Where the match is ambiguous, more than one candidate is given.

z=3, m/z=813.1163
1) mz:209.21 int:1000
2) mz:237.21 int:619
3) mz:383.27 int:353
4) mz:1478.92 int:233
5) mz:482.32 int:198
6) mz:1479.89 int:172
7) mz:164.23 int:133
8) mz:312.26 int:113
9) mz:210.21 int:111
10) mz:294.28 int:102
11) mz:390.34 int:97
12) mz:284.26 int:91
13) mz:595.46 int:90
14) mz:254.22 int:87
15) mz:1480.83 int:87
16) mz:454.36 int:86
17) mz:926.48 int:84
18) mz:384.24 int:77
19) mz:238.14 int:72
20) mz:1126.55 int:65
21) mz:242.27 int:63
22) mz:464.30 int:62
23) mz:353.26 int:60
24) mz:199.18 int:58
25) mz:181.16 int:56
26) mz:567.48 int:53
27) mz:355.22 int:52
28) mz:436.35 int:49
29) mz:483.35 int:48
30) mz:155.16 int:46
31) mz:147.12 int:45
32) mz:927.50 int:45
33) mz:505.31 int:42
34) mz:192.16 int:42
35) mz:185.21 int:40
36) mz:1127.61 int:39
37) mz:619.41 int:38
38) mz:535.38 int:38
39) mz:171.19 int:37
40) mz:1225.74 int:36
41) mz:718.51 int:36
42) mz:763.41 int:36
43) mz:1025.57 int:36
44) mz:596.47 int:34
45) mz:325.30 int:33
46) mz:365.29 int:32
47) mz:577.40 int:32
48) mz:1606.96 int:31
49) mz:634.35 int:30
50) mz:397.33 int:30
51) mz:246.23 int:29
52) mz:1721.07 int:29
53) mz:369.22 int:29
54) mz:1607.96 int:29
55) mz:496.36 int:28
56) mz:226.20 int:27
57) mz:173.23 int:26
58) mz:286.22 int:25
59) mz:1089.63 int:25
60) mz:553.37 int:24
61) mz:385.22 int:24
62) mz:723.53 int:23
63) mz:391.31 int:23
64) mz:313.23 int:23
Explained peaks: 147.12 is y1 | 246.23 is y2 | 390.34 is y4 | 505.31 is y5 | 634.35 is y6 | 763.41 is y7 | 926.48 is y8 | 1025.57 is y9 | 1126.55 is y10 | 1225.74 is y11 | 1478.92 is y14 | 1606.96 is y15 | 237.21 is b2 | 619.41 is b6 | 718.51 is b7 | 209.21 is a2 | 391.31 is y4 iso1 | 927.50 is y8 iso1 | 1127.61 is y10 iso1 | 1479.89 is y14 iso1 | 1607.96 is y15 iso1
Peptide: HVPTLAVLKPGVVTVYEEDGSVK
Certainty: 99%
Elemental formula: C111H181N27O34 | Monoisotopic mass: 2436.3264 Da | Mass error: +0.3 ppm | Cleavages seen: 15 of 22 | Protein match: ATP synthase F(1) complex subunit delta, mitochondrial (552682, A0A7M7LK79) | Species: Apis mellifera

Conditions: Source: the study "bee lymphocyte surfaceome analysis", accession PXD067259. The sample originates from Apis mellifera. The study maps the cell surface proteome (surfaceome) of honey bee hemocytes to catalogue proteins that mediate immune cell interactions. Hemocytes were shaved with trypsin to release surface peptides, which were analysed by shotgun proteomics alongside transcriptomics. Recorded for this sample: material: hemocytes; extract: cell-surface tryptic shaving peptides. The digesting enzyme was trypsin. The mass spectrometer used was Orbitrap Exploris 240, with HCD as the fragmentation method. Fragments were measured at unit resolution, so match them within 0.5 m/z.